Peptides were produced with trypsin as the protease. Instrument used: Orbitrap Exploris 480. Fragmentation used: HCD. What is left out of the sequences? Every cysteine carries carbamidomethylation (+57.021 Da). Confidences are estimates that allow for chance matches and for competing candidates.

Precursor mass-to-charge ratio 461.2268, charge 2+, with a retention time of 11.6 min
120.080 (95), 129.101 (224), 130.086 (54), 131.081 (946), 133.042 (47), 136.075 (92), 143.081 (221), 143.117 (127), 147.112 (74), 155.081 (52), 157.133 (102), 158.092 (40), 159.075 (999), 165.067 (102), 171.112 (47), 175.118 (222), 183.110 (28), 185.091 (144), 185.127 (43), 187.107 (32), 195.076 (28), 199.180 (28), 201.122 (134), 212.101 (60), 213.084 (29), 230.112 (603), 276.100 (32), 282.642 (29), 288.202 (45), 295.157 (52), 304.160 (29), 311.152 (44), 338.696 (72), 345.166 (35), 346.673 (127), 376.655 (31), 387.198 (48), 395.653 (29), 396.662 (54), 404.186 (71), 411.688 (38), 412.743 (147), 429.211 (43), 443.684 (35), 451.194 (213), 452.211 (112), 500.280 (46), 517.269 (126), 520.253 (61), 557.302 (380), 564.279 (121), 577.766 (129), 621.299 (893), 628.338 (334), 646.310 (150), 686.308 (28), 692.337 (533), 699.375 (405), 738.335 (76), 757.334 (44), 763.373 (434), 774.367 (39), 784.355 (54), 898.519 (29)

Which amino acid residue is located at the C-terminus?
Residue: arginine (R).

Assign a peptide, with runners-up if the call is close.
SAAAGIM(+15.99)ER [very strong]

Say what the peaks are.
175.118 y1; 304.160 y2; 451.194 y3; 564.279 y4; 282.642 y4^2+; 621.299 y5; 311.152 y5^2+; 692.337 y6; 346.673 y6^2+; 763.373 y7; 159.075 b2; 230.112 b3; 158.092 y1-NH3; 387.198 y3-CH4SO; 500.280 y4-CH4SO; 557.302 y5-CH4SO; 628.338 y6-CH4SO; 699.375 y7-CH4SO; 212.101 b3-H2O; 131.081 a2; 143.081 int. AA; 143.117 int. GI-CO; 171.112 int. GI

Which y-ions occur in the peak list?
y1, y2, y3, y4, y5, y6 and y7.

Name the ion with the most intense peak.
Ion: b2. m/z: 159.075. Corresponds to the first 2 residues (SA), charge 1+.